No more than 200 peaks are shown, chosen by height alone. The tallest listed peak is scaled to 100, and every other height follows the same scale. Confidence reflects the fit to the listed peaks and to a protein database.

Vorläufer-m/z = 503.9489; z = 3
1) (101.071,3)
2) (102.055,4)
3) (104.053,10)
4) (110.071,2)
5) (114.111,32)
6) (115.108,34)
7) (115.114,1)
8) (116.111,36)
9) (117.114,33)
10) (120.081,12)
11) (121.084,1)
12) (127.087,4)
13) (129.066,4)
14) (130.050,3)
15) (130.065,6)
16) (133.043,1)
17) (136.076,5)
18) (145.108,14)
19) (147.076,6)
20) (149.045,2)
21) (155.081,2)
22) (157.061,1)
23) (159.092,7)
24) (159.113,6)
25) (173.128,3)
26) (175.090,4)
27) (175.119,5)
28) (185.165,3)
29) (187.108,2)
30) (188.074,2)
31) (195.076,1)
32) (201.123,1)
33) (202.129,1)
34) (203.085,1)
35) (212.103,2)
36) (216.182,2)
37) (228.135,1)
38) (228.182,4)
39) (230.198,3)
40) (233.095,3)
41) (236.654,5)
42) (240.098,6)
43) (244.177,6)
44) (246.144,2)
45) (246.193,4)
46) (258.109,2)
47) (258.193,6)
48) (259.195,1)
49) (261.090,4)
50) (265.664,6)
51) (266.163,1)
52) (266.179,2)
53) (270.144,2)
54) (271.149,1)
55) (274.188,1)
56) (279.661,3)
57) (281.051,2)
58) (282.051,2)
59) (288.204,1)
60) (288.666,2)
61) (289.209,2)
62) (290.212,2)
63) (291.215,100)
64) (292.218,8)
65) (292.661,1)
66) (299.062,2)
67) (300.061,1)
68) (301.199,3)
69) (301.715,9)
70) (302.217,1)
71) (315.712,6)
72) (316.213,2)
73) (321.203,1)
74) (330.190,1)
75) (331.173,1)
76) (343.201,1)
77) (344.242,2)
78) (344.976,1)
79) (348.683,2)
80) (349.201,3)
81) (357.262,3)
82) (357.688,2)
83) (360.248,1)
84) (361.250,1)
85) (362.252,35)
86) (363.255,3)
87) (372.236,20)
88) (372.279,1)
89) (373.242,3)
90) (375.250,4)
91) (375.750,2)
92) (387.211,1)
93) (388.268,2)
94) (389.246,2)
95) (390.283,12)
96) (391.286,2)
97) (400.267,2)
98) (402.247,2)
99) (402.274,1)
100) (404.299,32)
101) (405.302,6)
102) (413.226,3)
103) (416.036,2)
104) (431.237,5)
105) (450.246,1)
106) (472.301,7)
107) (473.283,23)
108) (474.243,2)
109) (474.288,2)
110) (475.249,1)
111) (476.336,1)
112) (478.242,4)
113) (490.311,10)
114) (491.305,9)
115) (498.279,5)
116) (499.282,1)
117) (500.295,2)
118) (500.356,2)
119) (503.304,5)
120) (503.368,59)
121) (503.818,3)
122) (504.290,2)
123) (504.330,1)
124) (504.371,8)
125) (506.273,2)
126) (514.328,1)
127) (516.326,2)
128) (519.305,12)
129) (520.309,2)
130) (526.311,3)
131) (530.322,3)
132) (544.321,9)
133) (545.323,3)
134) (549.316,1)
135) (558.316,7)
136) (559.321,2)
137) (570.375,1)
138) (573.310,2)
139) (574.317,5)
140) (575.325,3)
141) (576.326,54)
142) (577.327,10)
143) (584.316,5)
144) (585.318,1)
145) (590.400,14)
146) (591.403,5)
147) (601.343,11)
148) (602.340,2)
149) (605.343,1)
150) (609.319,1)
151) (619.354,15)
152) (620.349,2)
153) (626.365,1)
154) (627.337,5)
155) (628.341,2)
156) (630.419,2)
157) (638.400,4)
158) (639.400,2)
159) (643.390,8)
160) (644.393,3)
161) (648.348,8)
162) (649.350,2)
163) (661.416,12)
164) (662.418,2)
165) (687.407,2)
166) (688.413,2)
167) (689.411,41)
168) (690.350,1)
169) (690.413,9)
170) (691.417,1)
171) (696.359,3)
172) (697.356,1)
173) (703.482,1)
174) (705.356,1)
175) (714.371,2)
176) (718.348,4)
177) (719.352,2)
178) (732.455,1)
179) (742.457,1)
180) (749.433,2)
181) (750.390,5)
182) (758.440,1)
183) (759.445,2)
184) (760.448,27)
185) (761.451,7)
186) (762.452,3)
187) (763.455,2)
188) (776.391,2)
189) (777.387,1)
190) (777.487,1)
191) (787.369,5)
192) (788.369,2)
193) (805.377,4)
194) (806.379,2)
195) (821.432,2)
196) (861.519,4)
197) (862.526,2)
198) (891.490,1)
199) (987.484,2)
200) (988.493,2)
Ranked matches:
1. (itraq4)-LNFGLAMEQAK(itraq4): 0.99
Chemical formula: C62[13C]6H112N16[15N]2O18S
Calculated mass: 1508.8265 Da
Precursor mass error: -1.1 ppm
Matched intensity: 58%
Source protein: Triokinase/FMN cyclase (Tkfc, Q8VC30)
Protein positions: 116-126
Taxon: Mus musculus
Matched peaks:
y1 291.215
y2 362.252
y3 490.311
y4 619.354
y5 750.390
y6 821.432
b1 258.193
b2 372.236
b3 519.305
b4 576.326
b5 689.411
b6 760.448
b7 891.490
y1-NH3 274.188
y3-H2O 472.301
y3-NH3 473.283
y4-H2O 601.343
b4-H2O 558.316
a1 230.198
a2 344.242
a3 491.305
a5 661.416
a6 732.455
prec-NH3^3 498.279
internal AM-CO 175.090
internal AM 203.085
internal ME-CO 233.095
internal EQ-H2O 240.098
internal EQ 258.109
internal ME 261.090
Q immonium 101.071
E immonium 102.055
M immonium 104.053
F immonium 120.081
whole tag 145.108
tag reporter 114.111
tag reporter 115.108
tag reporter 115.114
tag reporter 116.111
tag reporter 117.114
F immonium 13C 121.084
b1 13C 259.195
y1 13C 292.218
y2 13C 363.255
b2 13C 373.242
y3-NH3 13C 474.288
b3 13C 520.309
b4-H2O 13C 559.321
b4 13C 577.327
a5 13C 662.418
b5 13C 690.413
b5 13C2 691.417
b6 13C 761.451
b6 13C2 762.452
b6 13C3 763.455

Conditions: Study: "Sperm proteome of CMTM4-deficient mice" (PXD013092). This one is from Mus musculus. The sample: material: sperm; itraq mix: Cmtm4 knockout and wild type. Proteins were digested with trypsin. Data were collected on Q Exactive.